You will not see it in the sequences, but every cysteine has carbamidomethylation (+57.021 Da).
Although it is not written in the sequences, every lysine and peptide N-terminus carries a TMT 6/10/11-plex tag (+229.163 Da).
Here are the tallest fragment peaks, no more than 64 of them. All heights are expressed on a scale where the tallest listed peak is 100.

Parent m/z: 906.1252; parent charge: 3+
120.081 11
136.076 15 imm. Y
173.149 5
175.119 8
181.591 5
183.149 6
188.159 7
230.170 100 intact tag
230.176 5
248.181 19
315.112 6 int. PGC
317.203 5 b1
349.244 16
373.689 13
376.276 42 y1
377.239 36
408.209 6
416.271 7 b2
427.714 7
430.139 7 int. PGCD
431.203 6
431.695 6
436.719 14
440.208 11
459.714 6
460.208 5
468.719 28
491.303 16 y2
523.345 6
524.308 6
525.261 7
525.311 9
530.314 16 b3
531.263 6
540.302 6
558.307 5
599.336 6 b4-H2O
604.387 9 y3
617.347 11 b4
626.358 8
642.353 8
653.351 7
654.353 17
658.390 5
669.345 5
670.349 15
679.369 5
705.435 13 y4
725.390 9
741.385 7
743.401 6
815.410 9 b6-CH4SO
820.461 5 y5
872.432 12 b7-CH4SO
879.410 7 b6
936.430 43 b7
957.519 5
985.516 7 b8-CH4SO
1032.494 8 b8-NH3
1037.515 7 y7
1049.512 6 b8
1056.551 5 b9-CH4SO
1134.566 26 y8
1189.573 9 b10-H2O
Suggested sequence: SVNSM[Oxidation]DGLASVLYPGCDTLDK (99%)
PTMs: oxidation on M5 | Matched intensity: 52% | Cleavages seen: 14 of 20 | Organism: Rattus norvegicus | Residues the ladder does not order: M5-D6, A9-Y13, G15-C16

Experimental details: Sample origin: Rattus norvegicus. Experimental condition: material: whole brain. The digestion used trypsin. The instrument in this experiment was Orbitrap Fusion; ions were fragmented by HCD.